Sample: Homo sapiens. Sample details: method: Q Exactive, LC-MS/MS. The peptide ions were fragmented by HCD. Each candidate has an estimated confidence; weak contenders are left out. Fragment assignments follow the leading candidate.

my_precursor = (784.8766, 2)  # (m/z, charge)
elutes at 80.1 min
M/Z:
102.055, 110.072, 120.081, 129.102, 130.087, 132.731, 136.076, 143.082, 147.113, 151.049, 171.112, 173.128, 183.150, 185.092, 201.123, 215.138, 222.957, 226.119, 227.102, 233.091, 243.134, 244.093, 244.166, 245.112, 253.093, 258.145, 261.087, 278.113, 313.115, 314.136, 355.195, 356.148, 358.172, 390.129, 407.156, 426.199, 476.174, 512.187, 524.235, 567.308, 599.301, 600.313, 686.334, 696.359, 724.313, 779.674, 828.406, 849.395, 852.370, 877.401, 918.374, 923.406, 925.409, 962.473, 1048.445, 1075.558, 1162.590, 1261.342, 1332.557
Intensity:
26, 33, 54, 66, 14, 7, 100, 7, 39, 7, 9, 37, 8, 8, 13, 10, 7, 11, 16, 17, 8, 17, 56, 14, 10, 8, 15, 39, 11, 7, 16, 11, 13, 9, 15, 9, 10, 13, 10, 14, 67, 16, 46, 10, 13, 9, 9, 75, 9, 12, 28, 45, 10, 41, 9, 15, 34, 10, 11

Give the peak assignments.
102.06 imm. E, 129.10 y1-H2O, 130.09 y1-NH3, 136.08 imm. Y, 147.11 y1, 173.13 int. SL-CO, 185.09 int. SP, 201.12 int. SL, 227.10 int. PE, 244.09 int. NE, 244.17 y2, 261.09 b2-NH3, 278.11 b2, 314.14 int. SPE, 355.20 y3-H2O, 390.13 b3-NH3, 407.16 b3, 476.17 b4-H2O, 599.30 y5, 686.33 y6, 849.40 y7, 962.47 y8, 1075.56 y9, 1162.59 y10

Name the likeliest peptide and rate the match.
YNESLLYSPEEPK (very high, 99%)